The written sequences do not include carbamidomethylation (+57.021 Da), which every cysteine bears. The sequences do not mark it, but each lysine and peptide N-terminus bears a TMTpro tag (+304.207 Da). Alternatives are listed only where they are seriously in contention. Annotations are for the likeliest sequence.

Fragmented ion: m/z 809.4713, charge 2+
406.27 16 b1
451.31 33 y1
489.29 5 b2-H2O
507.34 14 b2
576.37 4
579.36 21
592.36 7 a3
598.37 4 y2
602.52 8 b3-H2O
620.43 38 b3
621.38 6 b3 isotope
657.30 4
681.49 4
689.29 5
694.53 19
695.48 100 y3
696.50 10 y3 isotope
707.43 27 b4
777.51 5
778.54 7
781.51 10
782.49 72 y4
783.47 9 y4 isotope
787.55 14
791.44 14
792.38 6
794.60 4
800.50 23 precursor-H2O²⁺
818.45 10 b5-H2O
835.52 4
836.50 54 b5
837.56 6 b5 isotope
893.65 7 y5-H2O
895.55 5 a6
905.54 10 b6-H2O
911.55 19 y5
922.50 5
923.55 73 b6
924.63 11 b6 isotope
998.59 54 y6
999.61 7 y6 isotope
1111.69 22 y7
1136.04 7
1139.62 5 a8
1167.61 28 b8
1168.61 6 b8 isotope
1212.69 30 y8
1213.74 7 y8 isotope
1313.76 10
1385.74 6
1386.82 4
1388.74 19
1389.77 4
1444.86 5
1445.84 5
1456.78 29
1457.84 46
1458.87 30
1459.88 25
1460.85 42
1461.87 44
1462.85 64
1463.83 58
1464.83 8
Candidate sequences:
#1 TTLSESPFK (prob. 99%)
Chemical formula: C61[13C]14H122N12[15N]4O22
Calculated monoisotopic mass: 1616.9271 Da
Intensity explained: 58%
Protein match: Inorganic pyrophosphatase (PPA1, Q15181)
Location: 245-253
Measured neutral mass: 1616.928 Da
Order not shown by the fragments: none

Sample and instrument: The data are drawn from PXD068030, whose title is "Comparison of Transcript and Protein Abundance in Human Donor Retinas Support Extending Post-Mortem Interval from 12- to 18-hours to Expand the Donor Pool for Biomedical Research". Source species: Homo sapiens. Experimental condition: material: retina (macular punch inferior to fovea); mixed in multiplex: post-mortem interval 12 h and 18 h, 7 donors; fraction: high pH fraction 29% acetonitrile. The digesting enzyme was trypsin. Instrument: Orbitrap Eclipse, CID. Expect fragment mass errors of up to 0.5 m/z.